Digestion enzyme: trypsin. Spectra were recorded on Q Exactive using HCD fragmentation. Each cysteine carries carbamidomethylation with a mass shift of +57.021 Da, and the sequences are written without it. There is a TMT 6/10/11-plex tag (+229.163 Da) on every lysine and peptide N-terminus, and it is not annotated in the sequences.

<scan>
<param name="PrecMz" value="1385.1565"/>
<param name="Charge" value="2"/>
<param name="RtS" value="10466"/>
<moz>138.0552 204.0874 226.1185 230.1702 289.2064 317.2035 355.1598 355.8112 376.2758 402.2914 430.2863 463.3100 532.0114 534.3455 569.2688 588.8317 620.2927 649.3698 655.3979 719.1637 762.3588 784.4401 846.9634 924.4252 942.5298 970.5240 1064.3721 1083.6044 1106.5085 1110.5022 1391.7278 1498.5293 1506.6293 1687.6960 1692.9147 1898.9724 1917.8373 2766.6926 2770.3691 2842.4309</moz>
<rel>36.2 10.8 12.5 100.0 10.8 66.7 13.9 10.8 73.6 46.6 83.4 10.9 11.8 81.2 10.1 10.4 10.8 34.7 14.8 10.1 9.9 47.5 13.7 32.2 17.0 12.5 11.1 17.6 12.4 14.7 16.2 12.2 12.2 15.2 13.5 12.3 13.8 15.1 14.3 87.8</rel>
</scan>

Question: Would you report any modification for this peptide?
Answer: No, nothing to report.

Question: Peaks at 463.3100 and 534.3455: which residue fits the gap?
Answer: The spacing comes out at 71.0355. That corresponds to alanine (A), residue mass 71.0371.

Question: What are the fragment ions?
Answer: 226.12 [PQ internal], 230.17 [intact tag], 289.21 [a(1)], 317.20 [b(1)], 355.16 [PQE internal], 376.28 [y(1)], 402.29 [a(2)], 430.29 [b(2)], 463.31 [y(2)], 534.35 [y(3)], 649.37 [y(4)], 655.40 [b(4)], 784.44 [b(5)], 924.43 [y(6)], 942.53 [a(6)], 970.52 [b(6)], 1083.60 [b(7)], 1110.50 [y(7)]

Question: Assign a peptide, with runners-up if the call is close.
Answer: SLPQEWLWCETWCDDASK
How sure: 0.99

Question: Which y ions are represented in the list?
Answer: y1, y2, y3, y4, y6 and y7.

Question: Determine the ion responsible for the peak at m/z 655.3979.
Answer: The ion b(4) accounts for m/z 655.3979: the first 4 residues (SLPQ), charge 1+.

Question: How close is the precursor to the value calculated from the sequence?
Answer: The m/z should be 1385.1563 in theory, so the error is +0.2 ppm.

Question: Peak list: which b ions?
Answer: b1, b2, b4, b5, b6 and b7.